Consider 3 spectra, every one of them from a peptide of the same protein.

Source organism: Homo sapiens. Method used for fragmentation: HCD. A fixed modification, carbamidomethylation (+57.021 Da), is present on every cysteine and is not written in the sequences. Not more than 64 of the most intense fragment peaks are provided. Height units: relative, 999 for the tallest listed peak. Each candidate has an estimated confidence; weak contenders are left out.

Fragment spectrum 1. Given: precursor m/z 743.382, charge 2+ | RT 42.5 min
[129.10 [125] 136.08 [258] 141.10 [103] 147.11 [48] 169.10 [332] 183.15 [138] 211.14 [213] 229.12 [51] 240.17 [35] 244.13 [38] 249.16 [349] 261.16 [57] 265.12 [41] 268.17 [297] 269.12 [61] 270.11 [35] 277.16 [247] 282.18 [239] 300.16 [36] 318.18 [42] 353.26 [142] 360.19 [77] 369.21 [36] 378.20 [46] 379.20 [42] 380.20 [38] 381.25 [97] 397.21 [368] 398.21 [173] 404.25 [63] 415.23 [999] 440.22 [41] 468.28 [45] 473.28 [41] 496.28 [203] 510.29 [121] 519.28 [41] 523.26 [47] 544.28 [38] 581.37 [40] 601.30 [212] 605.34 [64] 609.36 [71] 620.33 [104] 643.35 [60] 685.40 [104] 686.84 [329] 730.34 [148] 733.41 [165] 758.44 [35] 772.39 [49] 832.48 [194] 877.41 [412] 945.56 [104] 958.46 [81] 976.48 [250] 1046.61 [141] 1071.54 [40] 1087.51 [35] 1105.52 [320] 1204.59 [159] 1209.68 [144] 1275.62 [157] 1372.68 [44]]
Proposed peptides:
1. IPAVEVFEGEPGNK: confident, 99%
What each peak is: 129.10 is y1-H2O | 141.10 is internal PA-CO | 147.11 is y1 | 169.10 is internal PA | 183.15 is a2 | 211.14 is b2 | 229.12 is internal VE | 244.13 is y2-NH3 | 261.16 is y2 | 268.17 is internal PAV | 269.12 is internal PGN | 282.18 is b3 | 300.16 is internal AVE | 318.18 is y3 | 353.26 is a4 | 381.25 is b4 | 397.21 is internal PAVE | 398.21 is y4-NH3 | 415.23 is y4 | 496.28 is internal PAVEV | 510.29 is b5 | 544.28 is y5 | 581.37 is a6 | 601.30 is y6 | 609.36 is b6 | 643.35 is internal PAVEVF | 686.84 is y13 2+ | 730.34 is y7 | 877.41 is y8 | 976.48 is y9 | 1071.54 is b10 | 1087.51 is y10-H2O | 1105.52 is y10 | 1204.59 is y11 | 1275.62 is y12 | 1372.68 is y13

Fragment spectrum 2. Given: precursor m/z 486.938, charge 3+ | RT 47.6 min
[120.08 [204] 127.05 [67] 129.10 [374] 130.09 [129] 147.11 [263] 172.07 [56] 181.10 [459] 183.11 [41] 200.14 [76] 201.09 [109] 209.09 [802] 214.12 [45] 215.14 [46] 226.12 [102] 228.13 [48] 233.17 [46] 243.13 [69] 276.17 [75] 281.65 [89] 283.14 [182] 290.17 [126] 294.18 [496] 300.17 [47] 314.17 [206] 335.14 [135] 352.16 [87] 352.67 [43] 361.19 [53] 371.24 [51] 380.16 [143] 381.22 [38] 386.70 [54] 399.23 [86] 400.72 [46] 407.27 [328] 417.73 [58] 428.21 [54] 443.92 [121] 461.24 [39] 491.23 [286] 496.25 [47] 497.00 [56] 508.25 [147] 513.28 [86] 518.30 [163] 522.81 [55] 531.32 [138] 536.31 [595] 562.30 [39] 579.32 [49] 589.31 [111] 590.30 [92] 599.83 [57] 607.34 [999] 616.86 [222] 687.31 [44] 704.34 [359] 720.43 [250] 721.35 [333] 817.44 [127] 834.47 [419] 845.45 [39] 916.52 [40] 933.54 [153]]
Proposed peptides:
1. EPGNKVNLAELFK: confident, 99%
What each peak is: 120.08 is immonium F | 129.10 is y1-H2O | 130.09 is y1-NH3 | 147.11 is y1 | 172.07 is internal GN | 200.14 is internal NL-CO | 201.09 is internal AE | 209.09 is b2-H2O | 214.12 is internal VN | 215.14 is internal EL-CO | 228.13 is internal NL | 243.13 is internal EL | 276.17 is y2-H2O | 294.18 is y2 | 300.17 is internal GNK | 314.17 is internal LAE | 361.19 is b7-H2O 2+ | 380.16 is b4-H2O | 399.23 is internal GNKV | 407.27 is y3 | 417.73 is b8-H2O 2+ | 428.21 is internal NLAE | 443.92 is y12 3+ | 461.24 is internal AELF | 508.25 is b5-H2O | 518.30 is y4-H2O | 522.81 is y9-NH3 2+ | 531.32 is y9 2+ | 536.31 is y4 | 607.34 is y5 | 616.86 is y11 2+ | 720.43 is y6 | 834.47 is y7 | 916.52 is y8-NH3 | 933.54 is y8

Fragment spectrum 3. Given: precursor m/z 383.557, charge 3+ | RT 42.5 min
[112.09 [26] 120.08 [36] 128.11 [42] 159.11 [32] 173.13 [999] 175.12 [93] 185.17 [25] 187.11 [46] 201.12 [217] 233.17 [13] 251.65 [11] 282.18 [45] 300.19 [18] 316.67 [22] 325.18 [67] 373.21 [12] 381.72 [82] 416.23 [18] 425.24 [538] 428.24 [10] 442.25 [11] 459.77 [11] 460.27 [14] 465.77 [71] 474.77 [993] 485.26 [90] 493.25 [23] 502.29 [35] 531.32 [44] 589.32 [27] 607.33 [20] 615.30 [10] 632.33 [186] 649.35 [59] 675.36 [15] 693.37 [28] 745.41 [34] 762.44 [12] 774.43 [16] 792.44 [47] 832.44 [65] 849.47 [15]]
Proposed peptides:
1. SLVSIFGNRR: confident, 99%
What each peak is: 112.09 is immonium R-NH3 | 120.08 is immonium F | 159.11 is internal VS-CO | 173.13 is a2 | 175.12 is y1 | 187.11 is internal VS | 201.12 is b2 | 251.65 is y4 2+ | 282.18 is b3-H2O | 300.19 is b3 | 316.67 is y5-NH3 2+ | 325.18 is y5 2+ | 373.21 is y6-NH3 2+ | 381.72 is y6 2+ | 416.23 is y7-H2O 2+ | 425.24 is y7 2+ | 428.24 is y3-NH3 | 465.77 is y8-H2O 2+ | 474.77 is y8 2+ | 485.26 is y4-NH3 | 502.29 is y4 | 531.32 is y9 2+ | 632.33 is y5-NH3 | 649.35 is y5 | 745.41 is y6-NH3 | 762.44 is y6 | 832.44 is y7-NH3 | 849.47 is y7

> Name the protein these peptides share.
Peroxiredoxin-5, mitochondrial (PRDX5, P30044).

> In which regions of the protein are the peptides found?
IPAVEVFEGEPGNK (62-75), EPGNKVNLAELFK (71-83), SLVSIFGNRR (168-177).

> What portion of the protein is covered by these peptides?
The covered part amounts to 32 of 214 residues (15%).